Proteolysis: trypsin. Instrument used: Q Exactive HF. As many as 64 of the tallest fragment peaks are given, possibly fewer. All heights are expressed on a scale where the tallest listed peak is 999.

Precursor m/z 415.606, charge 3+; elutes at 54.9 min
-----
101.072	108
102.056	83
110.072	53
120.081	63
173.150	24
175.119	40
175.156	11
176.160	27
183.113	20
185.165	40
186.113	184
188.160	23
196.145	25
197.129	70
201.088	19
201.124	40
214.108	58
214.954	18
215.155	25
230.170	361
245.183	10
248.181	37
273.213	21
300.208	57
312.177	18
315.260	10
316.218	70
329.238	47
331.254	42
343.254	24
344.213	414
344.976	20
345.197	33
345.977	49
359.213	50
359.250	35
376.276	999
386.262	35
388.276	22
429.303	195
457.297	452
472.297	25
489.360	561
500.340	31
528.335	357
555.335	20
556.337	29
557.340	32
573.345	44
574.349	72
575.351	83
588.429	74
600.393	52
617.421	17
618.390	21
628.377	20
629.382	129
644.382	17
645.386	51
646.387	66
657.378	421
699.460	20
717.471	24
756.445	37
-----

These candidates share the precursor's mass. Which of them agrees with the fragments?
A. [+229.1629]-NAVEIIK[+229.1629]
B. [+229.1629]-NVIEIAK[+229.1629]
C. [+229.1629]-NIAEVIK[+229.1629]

C fits best. Matched b and y ions stand at 5 for A, 2 for B and 10 for C.

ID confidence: very high, 99%
Fragment ions:
E immonium	102.056
int(AE)	201.088
whole tag	230.170
y2++	245.183
a1+	316.218
b1+	344.213
y1-NH3+	359.250
y1+	376.276
a2+	429.303
b2+	457.297
y2+	489.360
a3+	500.340
b3+	528.335
y3+	588.429
a4+	629.382
b4+	657.378
y4-H2O+	699.460
y4+	717.471
b5+	756.445